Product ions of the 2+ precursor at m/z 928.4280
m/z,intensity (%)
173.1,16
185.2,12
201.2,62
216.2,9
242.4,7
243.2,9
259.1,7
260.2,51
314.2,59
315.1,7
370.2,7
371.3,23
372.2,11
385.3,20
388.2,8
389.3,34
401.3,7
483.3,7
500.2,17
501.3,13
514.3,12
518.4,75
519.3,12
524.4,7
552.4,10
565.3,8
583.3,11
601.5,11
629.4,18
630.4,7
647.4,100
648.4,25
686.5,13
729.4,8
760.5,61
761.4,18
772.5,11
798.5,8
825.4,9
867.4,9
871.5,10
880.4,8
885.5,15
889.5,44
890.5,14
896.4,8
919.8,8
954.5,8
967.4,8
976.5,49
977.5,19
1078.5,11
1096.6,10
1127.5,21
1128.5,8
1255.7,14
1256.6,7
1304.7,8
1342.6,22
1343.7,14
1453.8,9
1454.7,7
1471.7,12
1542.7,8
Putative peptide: AELAESKC[+47.9847]SELEEELK
Confidence: fairly confident
PTMs: trioxidation on C8
Formula: C75H126N18O34S
Calculated mass: 1854.8405 Da
Share of listed intensity explained: 81%
Backbone bonds with an ion: 13 of 15
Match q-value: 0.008
Organism: Homo sapiens
Observed mass: 1854.841 Da
Residues the ladder does not order: A1-E2, L15-K16
Annotation:
260.2	y2
389.3	y3
518.4	y4
647.4	y5
760.5	y6
889.5	y7
976.5	y8
1127.5	y9
1255.7	y10
1342.6	y11
1471.7	y12
1542.7	y13
201.2	b2
314.2	b3
385.3	b4
514.3	b5
601.5	b6
729.4	b7
880.4	b8
967.4	b9
1096.6	b10
242.4	y2-H2O
243.2	y2-NH3
371.3	y3-H2O
500.2	y4-H2O
629.4	y5-H2O
871.5	y7-H2O
1453.8	y12-H2O
583.3	b6-H2O
1078.5	b10-H2O
173.1	a2
519.3	y4 iso1
648.4	y5 iso1
761.4	y6 iso1
890.5	y7 iso1
977.5	y8 iso1
1128.5	y9 iso1
1256.6	y10 iso1
1343.7	y11 iso1

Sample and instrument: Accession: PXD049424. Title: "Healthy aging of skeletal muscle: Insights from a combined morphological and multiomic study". The sample was obtained from Homo sapiens. Experimental condition: material: skeletal muscle biopsy; clinical group: healthy (no neuromuscular disorder); extract: whole tissue protein lysate, tryptic digest. Protease used: trypsin. The fragmentation method was HCD, and the measurements were made on Orbitrap Fusion Lumos. MS2 resolution: low (0.5 m/z tolerance).